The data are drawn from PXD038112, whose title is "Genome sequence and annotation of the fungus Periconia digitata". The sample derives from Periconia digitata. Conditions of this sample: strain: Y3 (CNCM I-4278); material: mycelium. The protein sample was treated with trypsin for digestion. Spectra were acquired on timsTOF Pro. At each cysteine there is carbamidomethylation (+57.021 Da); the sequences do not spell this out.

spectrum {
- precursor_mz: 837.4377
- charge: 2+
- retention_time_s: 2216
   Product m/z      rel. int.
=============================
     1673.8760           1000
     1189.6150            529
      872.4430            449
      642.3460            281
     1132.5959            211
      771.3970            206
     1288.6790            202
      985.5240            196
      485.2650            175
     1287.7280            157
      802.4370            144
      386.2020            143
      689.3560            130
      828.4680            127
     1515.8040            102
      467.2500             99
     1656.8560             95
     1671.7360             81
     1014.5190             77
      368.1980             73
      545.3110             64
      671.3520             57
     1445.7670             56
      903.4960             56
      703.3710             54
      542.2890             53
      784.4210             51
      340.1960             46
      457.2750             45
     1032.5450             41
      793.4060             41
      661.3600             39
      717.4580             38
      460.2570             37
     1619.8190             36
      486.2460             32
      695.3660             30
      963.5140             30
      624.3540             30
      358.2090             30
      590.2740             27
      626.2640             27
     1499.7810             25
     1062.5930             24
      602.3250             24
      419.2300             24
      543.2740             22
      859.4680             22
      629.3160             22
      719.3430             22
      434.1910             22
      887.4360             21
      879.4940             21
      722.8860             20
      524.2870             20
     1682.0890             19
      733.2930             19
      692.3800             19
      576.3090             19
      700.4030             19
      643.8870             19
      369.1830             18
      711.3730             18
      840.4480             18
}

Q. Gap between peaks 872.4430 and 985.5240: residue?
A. They sit 113.0810 apart, and that matches leucine or isoleucine (L/I) (residue mass 113.0841).

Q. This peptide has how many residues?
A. Peptide length = 17 residues.

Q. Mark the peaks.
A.
y5 545.3110
y6 642.3460
y7 771.3970
y8 872.4430
y9 985.5240
y10 1132.5959
y11 1189.6150
y12 1288.6790
y14²⁺ 722.8860
y15 1515.8040
b5 386.2020
b6 485.2650
b7 542.2890
b8 689.3560
b9 802.4370
b10 903.4960
b11 1032.5450
b16 1499.7810
y6-H2O 624.3540
b5-H2O 368.1980
b6-H2O 467.2500
b7-H2O 524.2870
b8-H2O 671.3520
b9-H2O 784.4210
b11-H2O 1014.5190
a5 358.2090
a6 457.2750
a8 661.3600
p 1673.8760

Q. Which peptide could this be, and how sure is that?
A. SAAGVVGFLTEPDAALR
How sure: firm, 99%

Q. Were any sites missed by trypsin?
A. The peptide contains none.

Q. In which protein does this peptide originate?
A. 26S proteasome regulatory subunit RPN2 (PDIGIT_LOCUS9031, A0A9W4XLF8), residues 6 to 22.

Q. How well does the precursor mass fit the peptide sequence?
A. The theoretical value, m/z 837.4465, yields a relative error of -10.5 ppm.

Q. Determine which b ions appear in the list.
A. b5, b6, b7, b8, b9, b10, b11 and b16.